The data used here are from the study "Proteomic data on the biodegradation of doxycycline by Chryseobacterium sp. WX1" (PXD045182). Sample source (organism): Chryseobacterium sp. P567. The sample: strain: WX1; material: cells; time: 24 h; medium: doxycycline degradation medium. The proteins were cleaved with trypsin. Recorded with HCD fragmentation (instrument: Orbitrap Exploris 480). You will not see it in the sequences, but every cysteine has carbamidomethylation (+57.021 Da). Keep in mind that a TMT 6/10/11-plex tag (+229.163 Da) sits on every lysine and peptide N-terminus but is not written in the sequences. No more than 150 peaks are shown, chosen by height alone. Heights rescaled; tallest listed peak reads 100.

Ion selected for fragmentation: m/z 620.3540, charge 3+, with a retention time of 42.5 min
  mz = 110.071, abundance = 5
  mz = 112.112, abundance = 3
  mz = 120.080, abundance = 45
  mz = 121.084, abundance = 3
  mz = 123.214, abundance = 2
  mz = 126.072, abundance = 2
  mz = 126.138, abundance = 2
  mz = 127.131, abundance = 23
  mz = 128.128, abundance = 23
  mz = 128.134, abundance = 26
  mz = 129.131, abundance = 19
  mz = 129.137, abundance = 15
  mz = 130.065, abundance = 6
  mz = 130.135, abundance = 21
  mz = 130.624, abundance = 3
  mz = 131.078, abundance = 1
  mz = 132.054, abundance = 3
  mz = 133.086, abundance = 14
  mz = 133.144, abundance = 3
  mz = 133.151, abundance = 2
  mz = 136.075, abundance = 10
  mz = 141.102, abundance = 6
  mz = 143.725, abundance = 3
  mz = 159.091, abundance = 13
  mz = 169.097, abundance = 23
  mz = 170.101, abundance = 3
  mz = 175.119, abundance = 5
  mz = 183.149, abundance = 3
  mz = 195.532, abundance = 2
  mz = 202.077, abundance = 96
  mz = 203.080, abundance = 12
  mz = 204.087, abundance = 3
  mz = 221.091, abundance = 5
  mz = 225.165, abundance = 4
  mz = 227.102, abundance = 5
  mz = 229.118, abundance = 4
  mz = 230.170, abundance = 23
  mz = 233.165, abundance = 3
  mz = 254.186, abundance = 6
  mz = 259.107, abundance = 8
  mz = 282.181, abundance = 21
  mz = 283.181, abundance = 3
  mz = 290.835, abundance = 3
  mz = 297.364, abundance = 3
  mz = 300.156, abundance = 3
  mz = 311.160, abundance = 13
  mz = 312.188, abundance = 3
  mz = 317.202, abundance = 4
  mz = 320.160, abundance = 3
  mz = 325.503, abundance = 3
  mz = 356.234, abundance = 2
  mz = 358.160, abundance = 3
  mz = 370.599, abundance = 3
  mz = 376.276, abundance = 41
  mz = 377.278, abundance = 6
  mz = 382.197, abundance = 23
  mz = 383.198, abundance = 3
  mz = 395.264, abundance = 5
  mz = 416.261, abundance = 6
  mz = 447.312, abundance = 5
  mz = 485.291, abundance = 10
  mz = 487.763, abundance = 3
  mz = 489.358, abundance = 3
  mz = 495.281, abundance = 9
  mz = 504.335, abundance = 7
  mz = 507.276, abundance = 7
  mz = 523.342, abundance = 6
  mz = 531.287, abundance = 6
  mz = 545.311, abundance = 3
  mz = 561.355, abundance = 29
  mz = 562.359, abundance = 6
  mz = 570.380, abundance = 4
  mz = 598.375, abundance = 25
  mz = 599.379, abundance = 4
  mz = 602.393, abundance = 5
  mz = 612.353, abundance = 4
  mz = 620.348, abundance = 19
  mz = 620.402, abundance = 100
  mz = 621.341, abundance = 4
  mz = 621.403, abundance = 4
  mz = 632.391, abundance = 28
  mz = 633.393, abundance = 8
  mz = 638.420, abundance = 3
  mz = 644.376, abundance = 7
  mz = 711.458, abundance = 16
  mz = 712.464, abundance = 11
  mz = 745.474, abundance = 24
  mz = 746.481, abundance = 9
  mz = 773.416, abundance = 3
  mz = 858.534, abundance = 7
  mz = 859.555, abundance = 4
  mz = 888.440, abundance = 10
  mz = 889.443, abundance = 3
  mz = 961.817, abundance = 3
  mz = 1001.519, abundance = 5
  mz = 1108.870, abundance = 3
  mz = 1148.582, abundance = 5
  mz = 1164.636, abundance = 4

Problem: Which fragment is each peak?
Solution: 175.119 = y1 +R, 416.261 = y4 +AIG, 531.287 = y5 +D, 644.376 = y6 +I, 773.416 = y7 +E, 888.440 = y8 +D, 1001.519 = y9 +I, 1148.582 = y10 +F, 317.202 = b1 +S, 485.291 = b3 +PA, 598.375 = b4 +I, 711.458 = b5 +I, 858.534 = b6 +F, 570.380 = a4, 282.181 = internal PAI, 300.156 = internal IDA, 358.160 = internal IDE, 395.264 = internal PAII, 120.080 = immonium F, 230.170 = cleaved tag, 127.131 = reporter, 128.128 = reporter, 128.134 = reporter, 129.131 = reporter, 129.137 = reporter, 130.135 = reporter, 121.084 = immonium F 13C, 283.181 = internal PAI 13C, 599.379 = b4 13C, 712.464 = b5 13C, 889.443 = y8 13C

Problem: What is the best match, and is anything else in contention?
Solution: SPAIIFIDEIDAIGR
Estimated confidence: 0.99
Competing matches: -

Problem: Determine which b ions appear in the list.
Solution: b1, b3, b4, b5 and b6.

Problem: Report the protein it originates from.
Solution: ATP-dependent zinc metalloprotease FtsH (ftsH, A0A0N1KSL2, Chryseobacterium indologenes), residues 280 to 294 (not unique: other genes encoding it, 2).

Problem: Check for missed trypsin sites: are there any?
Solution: Count: 0.